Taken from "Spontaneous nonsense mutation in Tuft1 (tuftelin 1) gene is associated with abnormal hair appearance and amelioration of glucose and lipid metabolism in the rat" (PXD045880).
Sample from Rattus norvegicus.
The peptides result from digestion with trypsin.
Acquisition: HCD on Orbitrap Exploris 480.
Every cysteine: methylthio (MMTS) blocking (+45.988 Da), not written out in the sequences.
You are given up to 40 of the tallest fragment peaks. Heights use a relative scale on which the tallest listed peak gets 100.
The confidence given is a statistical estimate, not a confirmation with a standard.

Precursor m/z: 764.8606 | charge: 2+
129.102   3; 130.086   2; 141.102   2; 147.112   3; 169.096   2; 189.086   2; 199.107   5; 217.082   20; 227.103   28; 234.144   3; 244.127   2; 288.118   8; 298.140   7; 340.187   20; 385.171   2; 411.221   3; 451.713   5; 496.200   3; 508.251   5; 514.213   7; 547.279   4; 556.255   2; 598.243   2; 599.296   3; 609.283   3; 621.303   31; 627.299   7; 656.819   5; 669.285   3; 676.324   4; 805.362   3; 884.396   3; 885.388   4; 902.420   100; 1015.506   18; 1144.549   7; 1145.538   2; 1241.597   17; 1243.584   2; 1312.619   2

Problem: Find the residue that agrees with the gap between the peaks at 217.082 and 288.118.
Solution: A gap of 71.036 fits alanine (A), residue mass 71.037.

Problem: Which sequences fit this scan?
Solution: TDAPELPEENQASK (0.99)

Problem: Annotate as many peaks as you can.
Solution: y1-H2O = 129.102; y1-NH3 = 130.086; int(AP-CO) = 141.102; y1 = 147.112; int(AP) = 169.096; a2 = 189.086; int(PE-CO) = 199.107; b2 = 217.082; int(PE) = 227.103; y2 = 234.144; b3 = 288.118; int(APE) = 298.140; int(PEL) = 340.187; b4 = 385.171; int(APEL) = 411.221; y8^2+ = 451.713; b5-H2O = 496.200; y9^2+ = 508.251; b5 = 514.213; y5 = 547.279; int(PEENQ) = 598.243; b6-H2O = 609.283; y11^2+ = 621.303; b6 = 627.299; y12^2+ = 656.819; int(PEENQA) = 669.285; y6 = 676.324; y7 = 805.362; y8-H2O = 884.396; y8-NH3 = 885.388; y8 = 902.420; y9 = 1015.506; y10 = 1144.549; y11 = 1241.597; y12 = 1312.619

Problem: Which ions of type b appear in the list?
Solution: b2, b3, b4, b5 and b6.

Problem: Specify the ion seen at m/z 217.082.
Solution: m/z 217.082 = b2; the first 2 residues (TD), charge 1+.

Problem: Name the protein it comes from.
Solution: Complement C5 (C5, P08650), residues 437 to 450 (shared; other genes: 1).

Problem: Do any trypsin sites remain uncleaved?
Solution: No missed sites.